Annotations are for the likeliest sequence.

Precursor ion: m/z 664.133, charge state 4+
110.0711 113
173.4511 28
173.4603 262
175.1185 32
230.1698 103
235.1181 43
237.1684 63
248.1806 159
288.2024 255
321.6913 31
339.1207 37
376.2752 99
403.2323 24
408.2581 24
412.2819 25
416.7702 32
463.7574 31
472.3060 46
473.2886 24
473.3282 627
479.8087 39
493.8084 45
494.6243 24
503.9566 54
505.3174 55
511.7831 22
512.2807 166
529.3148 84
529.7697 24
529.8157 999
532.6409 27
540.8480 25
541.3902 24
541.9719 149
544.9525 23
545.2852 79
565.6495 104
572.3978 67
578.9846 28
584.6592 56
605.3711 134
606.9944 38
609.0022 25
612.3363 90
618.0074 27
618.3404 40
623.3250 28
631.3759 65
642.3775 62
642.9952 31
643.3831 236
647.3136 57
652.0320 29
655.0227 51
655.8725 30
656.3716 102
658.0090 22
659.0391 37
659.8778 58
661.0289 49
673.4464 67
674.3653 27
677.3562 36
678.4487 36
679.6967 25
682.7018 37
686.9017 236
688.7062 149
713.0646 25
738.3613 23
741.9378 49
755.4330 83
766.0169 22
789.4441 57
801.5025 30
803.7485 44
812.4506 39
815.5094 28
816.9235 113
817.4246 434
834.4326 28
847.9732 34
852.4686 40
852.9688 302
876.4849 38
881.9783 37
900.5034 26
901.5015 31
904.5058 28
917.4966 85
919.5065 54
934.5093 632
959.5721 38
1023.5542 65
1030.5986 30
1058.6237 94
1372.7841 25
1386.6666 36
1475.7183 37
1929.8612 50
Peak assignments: 110.0711 -> imm H, 230.1698 -> whole tag, 237.1684 -> y2++, 376.2752 -> y1, 412.2819 -> b3++, 473.3282 -> y2, 503.9566 -> b9+++, 540.8480 -> b6++, 541.9719 -> b10+++, 565.6495 -> b11+++, 572.3978 -> y3, 584.6592 -> b12+++, 605.3711 -> b7++, 618.3404 -> b13+++, 659.8778 -> p-NH3++++, 661.0289 -> b14+++, 673.4464 -> y4, 686.9017 -> b8++, 755.4330 -> b9++, 801.5025 -> y5, 812.4506 -> b10++, 847.9732 -> b11++, 876.4849 -> b12++, 959.5721 -> y7, 1030.5986 -> y8, 1372.7841 -> b8
Suggested sequence: [TMT6plex]-HK[TMT6plex]VTGVEYHNAGTQTVPK[TMT6plex]
Probability: 99%
Other contenders: n/a
Modifications: a TMT 6/10/11-plex tag on the N-terminus, a TMT 6/10/11-plex tag on K2 and a TMT 6/10/11-plex tag on K18; Molecular formula: C110[13C]12H196N29[15N]3O33; Calculated mass: 2652.4956 Da; Intensity explained: 28%; Bonds covered: 13 of 17; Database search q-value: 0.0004; Source protein: IQ motif and ubiquitin-like domain-containing protein (IQUB, Q8NA54); Organism: Homo sapiens; Measured neutral mass: 2652.503 Da; Residues whose order the peaks leave open: H1-V3, T4-V6

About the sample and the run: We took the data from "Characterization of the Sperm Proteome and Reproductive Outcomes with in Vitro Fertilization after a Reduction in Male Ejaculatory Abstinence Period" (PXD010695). organism=Homo sapiens. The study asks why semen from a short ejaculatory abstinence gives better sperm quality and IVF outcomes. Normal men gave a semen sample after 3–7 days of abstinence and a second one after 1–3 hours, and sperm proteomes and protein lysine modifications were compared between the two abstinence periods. Experimental condition: material: sperm from semen; clinical group: normal. The enzyme used for digestion was trypsin. The peptide ions were fragmented by HCD; the mass spectrometer was Orbitrap Fusion.